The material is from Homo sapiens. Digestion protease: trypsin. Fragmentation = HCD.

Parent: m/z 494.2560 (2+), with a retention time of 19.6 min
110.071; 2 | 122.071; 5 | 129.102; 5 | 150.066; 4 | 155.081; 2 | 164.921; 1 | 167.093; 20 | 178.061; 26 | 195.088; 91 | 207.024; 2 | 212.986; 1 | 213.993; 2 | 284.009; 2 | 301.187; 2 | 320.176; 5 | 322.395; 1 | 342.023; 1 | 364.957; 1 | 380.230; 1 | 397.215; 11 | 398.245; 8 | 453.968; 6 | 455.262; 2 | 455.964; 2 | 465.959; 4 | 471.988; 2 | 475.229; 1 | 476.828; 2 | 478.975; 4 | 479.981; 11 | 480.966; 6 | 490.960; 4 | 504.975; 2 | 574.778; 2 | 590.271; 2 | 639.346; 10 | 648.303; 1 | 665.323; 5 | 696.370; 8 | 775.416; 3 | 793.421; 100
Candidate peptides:
#1 GHPGPSGPPGK - 0.99
Calculated monoisotopic mass: 986.4934 Da; Mass error: +4.1 ppm
Fragment matches:
110.071 Imm-H
129.102 y1-H2O
155.081 int(PG)
167.093 a2
195.088 b2
301.187 y3
320.176 y7++
380.230 y4-H2O
397.215 y9++
398.245 y4
455.262 y5
590.271 b7
639.346 y7
696.370 y8
775.416 y9-H2O
793.421 y9